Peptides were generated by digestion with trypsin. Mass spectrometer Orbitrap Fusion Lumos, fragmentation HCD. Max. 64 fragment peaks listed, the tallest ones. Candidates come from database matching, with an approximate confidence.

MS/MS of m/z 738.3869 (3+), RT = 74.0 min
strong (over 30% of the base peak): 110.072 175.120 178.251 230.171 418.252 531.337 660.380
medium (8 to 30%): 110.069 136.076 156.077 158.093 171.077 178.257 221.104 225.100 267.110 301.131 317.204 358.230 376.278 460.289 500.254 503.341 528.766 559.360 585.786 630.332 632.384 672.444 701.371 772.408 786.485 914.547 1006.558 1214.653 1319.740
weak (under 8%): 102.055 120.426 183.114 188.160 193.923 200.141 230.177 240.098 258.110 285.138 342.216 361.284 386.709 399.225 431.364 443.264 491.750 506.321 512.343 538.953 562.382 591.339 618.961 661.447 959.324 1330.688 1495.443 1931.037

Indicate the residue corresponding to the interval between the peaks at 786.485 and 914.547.
The separation is 128.062, consistent with glutamine (Q) at residue mass 128.059.

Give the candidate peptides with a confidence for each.
* (tmt)-STIEHSDGNEQNLVTALR (prob. 99%)

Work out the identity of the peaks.
imm E = 102.055, imm H = 110.072, y1-NH3 = 158.093, y1 = 175.120, internal HS = 225.100, whole tag = 230.171, internal EQ-H2O = 240.098, internal EQ = 258.110, internal EH = 267.110, b1 = 317.204, y3-NH3 = 342.216, b5++ = 399.225, b2 = 418.252, y4-NH3 = 443.264, y4 = 460.289, b7++ = 500.254, a3 = 503.341, b8++ = 528.766, b3 = 531.337, y5 = 559.360, b9++ = 585.786, a4 = 632.384, b4 = 660.380, y6 = 672.444, y7 = 786.485, y8 = 914.547, y11 = 1214.653

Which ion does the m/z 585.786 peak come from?
At m/z 585.786 the ion is b9++, which denotes the first 9 residues (STIEHSDGN), charge 2+.

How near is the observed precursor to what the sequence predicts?
That is an error of +4.6 ppm, since the calculated m/z is 738.3835.